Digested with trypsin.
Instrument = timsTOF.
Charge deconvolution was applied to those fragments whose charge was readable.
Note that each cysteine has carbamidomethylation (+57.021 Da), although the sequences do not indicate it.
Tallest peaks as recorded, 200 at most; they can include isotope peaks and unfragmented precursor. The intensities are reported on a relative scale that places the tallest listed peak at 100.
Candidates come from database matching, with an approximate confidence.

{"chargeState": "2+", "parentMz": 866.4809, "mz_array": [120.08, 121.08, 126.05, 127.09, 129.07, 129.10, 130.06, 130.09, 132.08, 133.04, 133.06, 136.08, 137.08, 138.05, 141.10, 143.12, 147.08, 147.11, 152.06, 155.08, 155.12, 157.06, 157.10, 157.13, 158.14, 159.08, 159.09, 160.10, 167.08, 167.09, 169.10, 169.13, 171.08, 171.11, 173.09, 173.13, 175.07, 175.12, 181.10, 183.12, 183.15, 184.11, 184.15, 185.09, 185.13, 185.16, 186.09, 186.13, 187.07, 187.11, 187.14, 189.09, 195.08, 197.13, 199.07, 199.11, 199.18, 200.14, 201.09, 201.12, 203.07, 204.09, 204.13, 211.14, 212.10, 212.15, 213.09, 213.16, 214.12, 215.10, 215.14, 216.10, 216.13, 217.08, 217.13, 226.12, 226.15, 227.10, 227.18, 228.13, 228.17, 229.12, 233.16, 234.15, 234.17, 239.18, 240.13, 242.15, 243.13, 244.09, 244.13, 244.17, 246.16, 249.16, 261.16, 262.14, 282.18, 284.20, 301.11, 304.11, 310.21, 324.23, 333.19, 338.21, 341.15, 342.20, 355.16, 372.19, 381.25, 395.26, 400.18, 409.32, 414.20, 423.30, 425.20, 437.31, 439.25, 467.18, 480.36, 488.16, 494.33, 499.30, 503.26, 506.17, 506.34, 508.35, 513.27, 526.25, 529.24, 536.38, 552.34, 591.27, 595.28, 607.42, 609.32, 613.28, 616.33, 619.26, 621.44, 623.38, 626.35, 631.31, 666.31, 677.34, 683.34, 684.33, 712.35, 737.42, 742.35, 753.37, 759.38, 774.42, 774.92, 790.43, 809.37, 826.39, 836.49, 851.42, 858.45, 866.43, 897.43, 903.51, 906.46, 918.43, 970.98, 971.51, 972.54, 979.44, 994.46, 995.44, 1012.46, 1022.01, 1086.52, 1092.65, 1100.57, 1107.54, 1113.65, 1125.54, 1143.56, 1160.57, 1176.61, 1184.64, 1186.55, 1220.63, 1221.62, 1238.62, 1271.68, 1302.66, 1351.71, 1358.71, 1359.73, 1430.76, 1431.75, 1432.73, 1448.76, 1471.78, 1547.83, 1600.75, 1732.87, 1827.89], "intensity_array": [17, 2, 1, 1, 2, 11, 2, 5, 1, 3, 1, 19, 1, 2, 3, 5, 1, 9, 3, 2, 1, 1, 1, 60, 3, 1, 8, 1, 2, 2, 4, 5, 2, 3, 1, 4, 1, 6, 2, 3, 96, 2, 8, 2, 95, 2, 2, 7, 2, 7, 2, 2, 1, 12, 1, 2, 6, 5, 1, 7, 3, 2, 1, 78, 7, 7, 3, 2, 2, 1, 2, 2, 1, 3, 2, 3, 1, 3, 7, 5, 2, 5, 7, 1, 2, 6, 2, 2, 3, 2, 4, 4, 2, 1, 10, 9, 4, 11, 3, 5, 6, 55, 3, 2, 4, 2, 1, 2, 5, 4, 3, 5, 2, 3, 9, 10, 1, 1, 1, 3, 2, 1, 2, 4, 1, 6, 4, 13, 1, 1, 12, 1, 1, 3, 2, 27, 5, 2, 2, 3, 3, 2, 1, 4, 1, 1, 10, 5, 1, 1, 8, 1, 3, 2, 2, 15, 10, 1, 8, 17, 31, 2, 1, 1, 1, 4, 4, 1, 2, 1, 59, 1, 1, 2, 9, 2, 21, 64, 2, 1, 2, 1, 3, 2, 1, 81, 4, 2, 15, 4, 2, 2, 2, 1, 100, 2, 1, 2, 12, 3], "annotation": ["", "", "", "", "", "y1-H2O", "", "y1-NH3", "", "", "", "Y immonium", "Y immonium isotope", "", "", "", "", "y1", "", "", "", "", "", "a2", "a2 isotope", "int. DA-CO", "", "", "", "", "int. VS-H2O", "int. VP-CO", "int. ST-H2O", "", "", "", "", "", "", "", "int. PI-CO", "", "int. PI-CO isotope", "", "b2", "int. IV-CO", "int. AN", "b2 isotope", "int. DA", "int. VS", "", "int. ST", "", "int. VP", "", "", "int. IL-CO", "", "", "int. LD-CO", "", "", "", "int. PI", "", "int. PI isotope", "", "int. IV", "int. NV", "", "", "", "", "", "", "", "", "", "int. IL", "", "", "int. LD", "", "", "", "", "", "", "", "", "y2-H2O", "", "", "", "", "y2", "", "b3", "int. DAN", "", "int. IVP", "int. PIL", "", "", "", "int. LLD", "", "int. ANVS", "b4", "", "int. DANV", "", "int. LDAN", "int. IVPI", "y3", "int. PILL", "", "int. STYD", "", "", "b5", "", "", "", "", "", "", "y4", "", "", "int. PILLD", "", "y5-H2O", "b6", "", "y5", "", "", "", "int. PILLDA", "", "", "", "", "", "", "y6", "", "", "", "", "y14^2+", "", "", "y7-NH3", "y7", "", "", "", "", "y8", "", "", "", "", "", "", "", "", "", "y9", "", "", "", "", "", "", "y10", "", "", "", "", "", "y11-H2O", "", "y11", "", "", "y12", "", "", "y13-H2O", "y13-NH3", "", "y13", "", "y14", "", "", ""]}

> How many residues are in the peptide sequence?
16 residues.

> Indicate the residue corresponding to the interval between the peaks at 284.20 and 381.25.
The residue matching the gap of 97.05 is proline (P), residue mass 97.05.

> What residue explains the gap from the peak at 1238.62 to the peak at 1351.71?
Observed difference: 113.09. Matching residue: leucine or isoleucine (L/I). Residue mass: 113.08.

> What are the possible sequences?
1) AIVPILLDANVSTYDK 99%